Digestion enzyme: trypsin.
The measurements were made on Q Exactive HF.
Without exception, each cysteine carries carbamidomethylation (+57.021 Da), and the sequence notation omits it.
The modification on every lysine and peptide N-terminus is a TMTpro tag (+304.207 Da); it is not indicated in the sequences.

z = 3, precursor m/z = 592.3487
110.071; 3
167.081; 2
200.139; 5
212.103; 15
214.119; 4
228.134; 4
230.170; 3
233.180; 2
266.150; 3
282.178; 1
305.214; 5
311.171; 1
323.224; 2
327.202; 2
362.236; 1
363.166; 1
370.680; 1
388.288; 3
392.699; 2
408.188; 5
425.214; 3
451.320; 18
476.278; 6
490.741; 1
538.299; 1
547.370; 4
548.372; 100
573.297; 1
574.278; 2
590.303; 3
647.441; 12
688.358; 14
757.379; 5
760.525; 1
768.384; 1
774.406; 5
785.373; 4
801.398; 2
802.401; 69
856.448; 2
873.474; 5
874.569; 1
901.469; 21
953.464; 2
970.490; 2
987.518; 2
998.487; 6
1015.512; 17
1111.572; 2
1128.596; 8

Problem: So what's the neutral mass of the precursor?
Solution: It comes to 1774.024 Da, via (m/z − 1.00728) × 3.

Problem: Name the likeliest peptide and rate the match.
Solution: GNDPNVNIVPK [0.99]

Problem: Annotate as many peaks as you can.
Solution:
548.372  y2
802.401  b5
901.469  b6
451.320  y1
1015.512  b7
212.103  int(PN)
688.358  b4
647.441  y3
1128.596  b8
998.487  b7-NH3
476.278  b2
200.139  int(NI-CO)
873.474  a6
774.406  a5
305.214  intact tag
214.119  int(NV)
785.373  b5-NH3
228.134  int(NI)
425.214  int(PNVN)
574.278  b3-NH3
1111.572  b8-NH3
987.518  a7
327.202  int(VNI)
874.569  y5
538.299  int(PNVNI)
311.171  int(PNV)
760.525  y4
362.236  b1
573.297  b3-H2O